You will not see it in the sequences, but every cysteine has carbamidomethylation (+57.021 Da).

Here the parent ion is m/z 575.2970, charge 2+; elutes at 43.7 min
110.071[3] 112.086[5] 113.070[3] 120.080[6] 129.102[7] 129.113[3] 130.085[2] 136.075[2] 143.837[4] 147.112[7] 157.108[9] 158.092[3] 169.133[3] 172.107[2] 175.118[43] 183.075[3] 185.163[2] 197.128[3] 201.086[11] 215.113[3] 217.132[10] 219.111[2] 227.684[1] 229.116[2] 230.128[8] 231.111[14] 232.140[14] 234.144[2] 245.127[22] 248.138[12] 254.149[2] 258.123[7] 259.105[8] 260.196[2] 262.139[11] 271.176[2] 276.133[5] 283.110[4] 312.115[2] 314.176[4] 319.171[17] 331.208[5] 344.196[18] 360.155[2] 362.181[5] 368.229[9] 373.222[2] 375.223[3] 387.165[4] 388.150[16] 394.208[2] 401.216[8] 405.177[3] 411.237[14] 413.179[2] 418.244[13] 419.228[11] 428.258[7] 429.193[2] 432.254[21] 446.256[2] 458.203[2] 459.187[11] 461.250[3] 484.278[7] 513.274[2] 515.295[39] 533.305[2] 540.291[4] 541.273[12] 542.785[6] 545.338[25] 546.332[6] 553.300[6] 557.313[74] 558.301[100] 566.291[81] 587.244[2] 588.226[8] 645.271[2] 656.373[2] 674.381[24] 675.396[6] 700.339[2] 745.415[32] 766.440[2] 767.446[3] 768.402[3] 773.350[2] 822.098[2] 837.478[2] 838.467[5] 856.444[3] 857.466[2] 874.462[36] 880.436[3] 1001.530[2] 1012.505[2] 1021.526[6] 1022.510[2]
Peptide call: QFEAELLSGR
How sure: confident, 99%
Mods: none
Chemical formula: C50H80N14O17
Calculated mass: 1148.5826 Da
Mass error: -2.7 ppm
Matched intensity: 44%
Cleavage: one end was not made by the enzyme
Residues the ladder does not order: none
Peak labels:
precursor-H2O++ 566.291
y1 175.118
y8 874.462
y7 745.415
y5 545.338
y6 674.381
y4 432.254
y3 319.171
b3-NH3 388.150
y2 232.140
a2 248.138
b4-NH3 459.187
internal EA 201.086
y1-H2O 157.108
b5-NH3 588.226
b2-NH3 259.105
b2-H2O 258.123
y9 1021.526
imm(F) 120.080
b2 276.133
imm(R-NH3) 112.086
b3-H2O 387.165
y2-NH3 215.113
y8-H2O 856.444
imm(R) 129.113
internal EA-H2O 183.075
b3 405.177
y1-NH3 158.092
b5-H2O 587.244
b4-H2O 458.203
y6-H2O 656.373

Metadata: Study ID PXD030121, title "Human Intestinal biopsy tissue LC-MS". Biological source: Homo sapiens. Conditions of this sample: material: colon biopsy tissue; clinical group: severe ulcerative colitis; treatment: none (no infliximab history). Cleaved with trypsin. Which instrument and fragmentation? Orbitrap Exploris 480 and HCD.